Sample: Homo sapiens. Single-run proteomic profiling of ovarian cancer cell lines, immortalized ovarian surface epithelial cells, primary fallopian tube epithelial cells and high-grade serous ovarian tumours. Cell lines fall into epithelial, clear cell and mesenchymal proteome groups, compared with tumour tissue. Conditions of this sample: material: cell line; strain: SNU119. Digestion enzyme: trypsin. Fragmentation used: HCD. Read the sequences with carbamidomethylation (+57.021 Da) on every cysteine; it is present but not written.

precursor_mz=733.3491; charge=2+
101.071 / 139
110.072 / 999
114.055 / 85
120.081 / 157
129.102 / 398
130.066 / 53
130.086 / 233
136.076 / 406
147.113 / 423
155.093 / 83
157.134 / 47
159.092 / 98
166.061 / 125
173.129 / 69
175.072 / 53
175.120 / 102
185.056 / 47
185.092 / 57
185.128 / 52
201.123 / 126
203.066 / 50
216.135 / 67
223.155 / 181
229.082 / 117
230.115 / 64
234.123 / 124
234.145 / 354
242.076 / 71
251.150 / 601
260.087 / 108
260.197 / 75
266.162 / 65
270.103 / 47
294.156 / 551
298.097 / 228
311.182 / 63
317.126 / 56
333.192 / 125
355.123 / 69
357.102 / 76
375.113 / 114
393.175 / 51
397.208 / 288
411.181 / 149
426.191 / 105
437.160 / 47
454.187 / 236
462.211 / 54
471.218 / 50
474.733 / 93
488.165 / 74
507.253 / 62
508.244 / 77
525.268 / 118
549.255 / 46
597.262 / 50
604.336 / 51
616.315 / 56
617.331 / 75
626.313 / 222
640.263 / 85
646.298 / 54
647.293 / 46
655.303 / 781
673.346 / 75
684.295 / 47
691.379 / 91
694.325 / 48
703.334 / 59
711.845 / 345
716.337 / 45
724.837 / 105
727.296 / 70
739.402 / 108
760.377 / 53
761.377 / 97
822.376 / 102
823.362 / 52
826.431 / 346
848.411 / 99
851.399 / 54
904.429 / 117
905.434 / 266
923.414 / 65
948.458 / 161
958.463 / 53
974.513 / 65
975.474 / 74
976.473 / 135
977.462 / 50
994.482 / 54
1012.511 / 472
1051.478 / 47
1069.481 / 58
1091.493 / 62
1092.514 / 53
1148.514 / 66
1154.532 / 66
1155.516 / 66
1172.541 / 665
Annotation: Q immonium (101.071) | H immonium (110.072) | a1 (129.102) | y1-NH3 (130.086) | Y immonium (136.076) | y1 (147.113) | W immonium (159.092) | SL-CO internal (173.129) | SL internal (201.123) | y2-H2O (216.135) | TQ internal (230.115) | y2 (234.145) | a2 (266.162) | HC-CO internal (270.103) | b2 (294.156) | HC internal (298.097) | TQY internal (393.175) | y3 (397.208) | a3 (426.191) | b3 (454.187) | b7-H2O++ (462.211) | b7++ (471.218) | y4-H2O (507.253) | y4-NH3 (508.244) | y4 (525.268) | y5 (626.313) | b4 (640.263) | y10-H2O++ (646.298) | y10++ (655.303) | prec-NH3++ (724.837) | b5 (727.296) | y6 (739.402) | b6-H2O (822.376) | y7 (826.431) | b7-H2O (923.414) | y8 (1012.511) | b8-H2O (1051.478) | b8 (1069.481) | y9-H2O (1154.532) | y9-NH3 (1155.516) | y9 (1172.541)
ID: [Carbamyl]-LHCWSLTQYSK
Probability: 99%
Other contenders: none close
Modified residues: carbamylation on the N-terminus | Formula: C65H96N18O19S | Calculated monoisotopic mass: 1464.6820 Da | Matched intensity: 61% | Protein: Glycogenin-1 (GYG1, P46976) | Location: 87-97 | Species: Homo sapiens | Precursor neutral mass: 1464.684 Da | Order not fixed by the main ion series: none